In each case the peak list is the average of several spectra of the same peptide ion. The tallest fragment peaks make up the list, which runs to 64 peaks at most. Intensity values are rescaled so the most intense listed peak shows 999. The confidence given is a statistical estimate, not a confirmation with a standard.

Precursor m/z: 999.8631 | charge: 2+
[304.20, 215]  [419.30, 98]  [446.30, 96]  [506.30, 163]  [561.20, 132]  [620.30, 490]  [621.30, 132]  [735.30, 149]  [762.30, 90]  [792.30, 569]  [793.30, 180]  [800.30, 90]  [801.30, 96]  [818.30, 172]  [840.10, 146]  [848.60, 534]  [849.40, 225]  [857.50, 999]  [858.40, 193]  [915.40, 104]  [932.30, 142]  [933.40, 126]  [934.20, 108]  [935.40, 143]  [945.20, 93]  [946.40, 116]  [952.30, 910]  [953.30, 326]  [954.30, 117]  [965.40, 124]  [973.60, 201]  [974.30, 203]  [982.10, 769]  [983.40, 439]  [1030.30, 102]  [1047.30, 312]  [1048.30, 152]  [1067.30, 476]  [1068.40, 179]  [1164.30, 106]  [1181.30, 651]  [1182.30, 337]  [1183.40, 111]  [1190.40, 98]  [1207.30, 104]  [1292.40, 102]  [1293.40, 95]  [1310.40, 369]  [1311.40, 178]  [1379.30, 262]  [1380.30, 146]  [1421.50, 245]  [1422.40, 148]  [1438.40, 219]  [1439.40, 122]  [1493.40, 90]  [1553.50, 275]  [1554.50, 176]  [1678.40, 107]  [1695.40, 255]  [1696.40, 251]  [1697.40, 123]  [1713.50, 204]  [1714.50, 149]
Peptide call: WVC(cam)DQENDC(cam)GDNSDER, 99%
Elemental formula: C76H111N25O35S2
Protein match: Low-density lipoprotein receptor-related protein 2 (Lrp2, P98158)
Organism: Rattus norvegicus
Order not fixed by the main ion series: W1-V2, S13-D14, E15-R16
Marked peaks:
mz,ion
304.20,y2+
506.30,y4+
561.20,b4+
620.30,y5+
621.30,y5+ M+1
735.30,y6+
792.30,y7+
793.30,y7+ M+1
800.30,b6-H2O+
801.30,b6-NH3+
818.30,b6+
857.50,y14++
915.40,b7-NH3+
932.30,b7+
952.30,y8+
953.30,y8+ M+1
1030.30,b8-NH3+
1047.30,b8+
1048.30,b8+ M+1
1067.30,y9+
1068.40,y9+ M+1
1164.30,y10-NH3+
1181.30,y10+
1182.30,y10+ M+1
1190.40,b9-NH3+
1207.30,b9+
1292.40,y11-H2O+
1310.40,y11+
1311.40,y11+ M+1
1379.30,b11+
1380.30,b11+ M+1
1438.40,y12+
1439.40,y12+ M+1
1493.40,b12+
1553.50,y13+
1554.50,y13+ M+1
1678.40,b14-NH3+
1695.40,b14+ or y14-H2O+
1713.50,y14+
1714.50,y14+ M+1

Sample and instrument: The origin of the sample is Rattus norvegicus. Fragmentation was done with CID. Fragment m/z values are accurate only to about 0.5.